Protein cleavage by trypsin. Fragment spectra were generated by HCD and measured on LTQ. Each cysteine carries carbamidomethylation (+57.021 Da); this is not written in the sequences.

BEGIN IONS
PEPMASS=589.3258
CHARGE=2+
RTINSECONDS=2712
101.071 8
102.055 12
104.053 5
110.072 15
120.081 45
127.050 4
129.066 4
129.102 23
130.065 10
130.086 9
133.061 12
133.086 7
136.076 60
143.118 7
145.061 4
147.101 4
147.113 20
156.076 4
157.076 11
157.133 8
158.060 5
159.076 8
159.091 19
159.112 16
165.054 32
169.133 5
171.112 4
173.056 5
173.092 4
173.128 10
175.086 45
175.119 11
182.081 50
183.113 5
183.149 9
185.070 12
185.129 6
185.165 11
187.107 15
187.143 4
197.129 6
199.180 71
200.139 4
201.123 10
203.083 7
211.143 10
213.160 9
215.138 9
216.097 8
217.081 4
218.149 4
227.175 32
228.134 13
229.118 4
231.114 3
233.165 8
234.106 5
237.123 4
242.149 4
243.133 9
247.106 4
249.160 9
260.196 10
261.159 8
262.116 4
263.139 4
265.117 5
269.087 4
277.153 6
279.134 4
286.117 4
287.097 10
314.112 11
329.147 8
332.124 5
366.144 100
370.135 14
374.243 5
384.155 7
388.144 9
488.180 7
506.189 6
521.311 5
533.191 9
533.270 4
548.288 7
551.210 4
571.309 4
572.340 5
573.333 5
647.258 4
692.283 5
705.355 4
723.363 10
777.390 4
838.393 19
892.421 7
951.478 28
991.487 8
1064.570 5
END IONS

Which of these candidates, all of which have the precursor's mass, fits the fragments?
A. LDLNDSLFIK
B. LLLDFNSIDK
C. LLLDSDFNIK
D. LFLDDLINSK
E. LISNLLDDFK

It is C, LLLDSDFNIK. Matching b and y ions: 4 for A, 6 for B, 9 for C, 4 for D and 4 for E.

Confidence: 99%
Peak assignments: 147.11 = y1 +K, 260.20 = y2 +I, 374.24 = y3 +N, 521.31 = y4 +F, 723.36 = y6 +SD, 838.39 = y7 +D, 951.48 = y8 +L, 1064.57 = y9 +L, 227.18 = b2 +LL, 129.10 = y1-18, 130.09 = y1-17, 705.36 = y6-18, 199.18 = a2, 120.08 = immonium F